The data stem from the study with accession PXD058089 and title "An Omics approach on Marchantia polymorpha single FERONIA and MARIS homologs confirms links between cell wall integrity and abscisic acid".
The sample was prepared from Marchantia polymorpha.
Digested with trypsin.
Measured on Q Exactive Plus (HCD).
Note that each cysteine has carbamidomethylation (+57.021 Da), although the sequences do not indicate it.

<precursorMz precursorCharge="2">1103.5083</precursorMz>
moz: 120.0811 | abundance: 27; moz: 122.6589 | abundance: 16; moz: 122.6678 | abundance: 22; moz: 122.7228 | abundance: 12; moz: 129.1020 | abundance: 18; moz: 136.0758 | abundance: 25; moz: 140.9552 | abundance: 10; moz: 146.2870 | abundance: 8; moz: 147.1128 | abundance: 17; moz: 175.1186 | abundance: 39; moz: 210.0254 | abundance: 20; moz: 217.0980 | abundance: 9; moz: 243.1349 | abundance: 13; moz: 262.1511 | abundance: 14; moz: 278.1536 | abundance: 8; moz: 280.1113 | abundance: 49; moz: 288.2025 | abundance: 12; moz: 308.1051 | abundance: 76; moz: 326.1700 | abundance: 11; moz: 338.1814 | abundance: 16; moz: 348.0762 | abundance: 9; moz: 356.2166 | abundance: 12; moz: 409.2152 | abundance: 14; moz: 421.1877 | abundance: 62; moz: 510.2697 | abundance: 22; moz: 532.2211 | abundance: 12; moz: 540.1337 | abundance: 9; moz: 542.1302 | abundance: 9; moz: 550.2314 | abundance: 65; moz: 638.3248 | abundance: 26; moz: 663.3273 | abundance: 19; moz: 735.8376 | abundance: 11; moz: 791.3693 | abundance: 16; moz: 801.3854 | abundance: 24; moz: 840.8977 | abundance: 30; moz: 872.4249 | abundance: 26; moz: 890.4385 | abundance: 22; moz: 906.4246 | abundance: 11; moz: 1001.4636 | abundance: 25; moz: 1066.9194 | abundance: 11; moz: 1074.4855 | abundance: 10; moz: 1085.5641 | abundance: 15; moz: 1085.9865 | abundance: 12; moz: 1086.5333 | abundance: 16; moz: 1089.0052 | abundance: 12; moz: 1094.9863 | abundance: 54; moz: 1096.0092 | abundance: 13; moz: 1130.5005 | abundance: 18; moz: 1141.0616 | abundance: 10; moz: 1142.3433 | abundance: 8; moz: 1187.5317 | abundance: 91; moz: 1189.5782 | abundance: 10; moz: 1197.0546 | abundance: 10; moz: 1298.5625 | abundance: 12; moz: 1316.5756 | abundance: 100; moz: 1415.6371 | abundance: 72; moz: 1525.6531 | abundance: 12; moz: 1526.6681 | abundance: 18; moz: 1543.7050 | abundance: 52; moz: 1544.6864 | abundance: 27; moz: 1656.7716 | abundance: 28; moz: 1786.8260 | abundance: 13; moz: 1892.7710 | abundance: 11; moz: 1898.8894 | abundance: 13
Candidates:
  CFLELQVEGEEAYQTFSR	very high
Theoretical neutral mass: 2205.0048 Da
Precursor mass error: -1.3 ppm
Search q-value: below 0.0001
Protein match: Tr-type G domain-containing protein (AXG93_1040s1360, A0A176VGF7)
Species: Marchantia polymorpha
Precursor neutral mass: 2205.002 Da
Peak labels:
moz: 120.0811 | abundance: 27 | label: immonium F; moz: 122.6589 | abundance: 16 | label: ?; moz: 122.6678 | abundance: 22 | label: ?; moz: 122.7228 | abundance: 12 | label: ?; moz: 129.1020 | abundance: 18 | label: ?; moz: 136.0758 | abundance: 25 | label: immonium Y; moz: 140.9552 | abundance: 10 | label: ?; moz: 146.2870 | abundance: 8 | label: ?; moz: 147.1128 | abundance: 17 | label: ?; moz: 175.1186 | abundance: 39 | label: y1; moz: 210.0254 | abundance: 20 | label: ?; moz: 217.0980 | abundance: 9 | label: ?; moz: 243.1349 | abundance: 13 | label: internal-LE; moz: 262.1511 | abundance: 14 | label: y2; moz: 278.1536 | abundance: 8 | label: ?; moz: 280.1113 | abundance: 49 | label: a2; moz: 288.2025 | abundance: 12 | label: ?; moz: 308.1051 | abundance: 76 | label: b2; moz: 326.1700 | abundance: 11 | label: ?; moz: 338.1814 | abundance: 16 | label: ?; moz: 348.0762 | abundance: 9 | label: ?; moz: 356.2166 | abundance: 12 | label: internal-LEL; moz: 409.2152 | abundance: 14 | label: y3; moz: 421.1877 | abundance: 62 | label: b3; moz: 510.2697 | abundance: 22 | label: y4; moz: 532.2211 | abundance: 12 | label: b4-H2O; moz: 540.1337 | abundance: 9 | label: ?; moz: 542.1302 | abundance: 9 | label: ?; moz: 550.2314 | abundance: 65 | label: b4; moz: 638.3248 | abundance: 26 | label: y5; moz: 663.3273 | abundance: 19 | label: b5; moz: 735.8376 | abundance: 11 | label: ?; moz: 791.3693 | abundance: 16 | label: b6; moz: 801.3854 | abundance: 24 | label: y6; moz: 840.8977 | abundance: 30 | label: ?; moz: 872.4249 | abundance: 26 | label: y7; moz: 890.4385 | abundance: 22 | label: b7; moz: 906.4246 | abundance: 11 | label: ?; moz: 1001.4636 | abundance: 25 | label: y8; moz: 1066.9194 | abundance: 11 | label: ?; moz: 1074.4855 | abundance: 10 | label: ?; moz: 1085.5641 | abundance: 15 | label: ?; moz: 1085.9865 | abundance: 12 | label: ?; moz: 1086.5333 | abundance: 16 | label: ?; moz: 1089.0052 | abundance: 12 | label: ?; moz: 1094.9863 | abundance: 54 | label: precursor-NH3++; moz: 1096.0092 | abundance: 13 | label: ?; moz: 1130.5005 | abundance: 18 | label: y9; moz: 1141.0616 | abundance: 10 | label: ?; moz: 1142.3433 | abundance: 8 | label: ?; moz: 1187.5317 | abundance: 91 | label: y10; moz: 1189.5782 | abundance: 10 | label: ?; moz: 1197.0546 | abundance: 10 | label: ?; moz: 1298.5625 | abundance: 12 | label: y11-H2O; moz: 1316.5756 | abundance: 100 | label: y11; moz: 1415.6371 | abundance: 72 | label: y12; moz: 1525.6531 | abundance: 12 | label: ?; moz: 1526.6681 | abundance: 18 | label: y13-NH3; moz: 1543.7050 | abundance: 52 | label: y13; moz: 1544.6864 | abundance: 27 | label: ?; moz: 1656.7716 | abundance: 28 | label: y14; moz: 1786.8260 | abundance: 13 | label: ?; moz: 1892.7710 | abundance: 11 | label: ?; moz: 1898.8894 | abundance: 13 | label: y16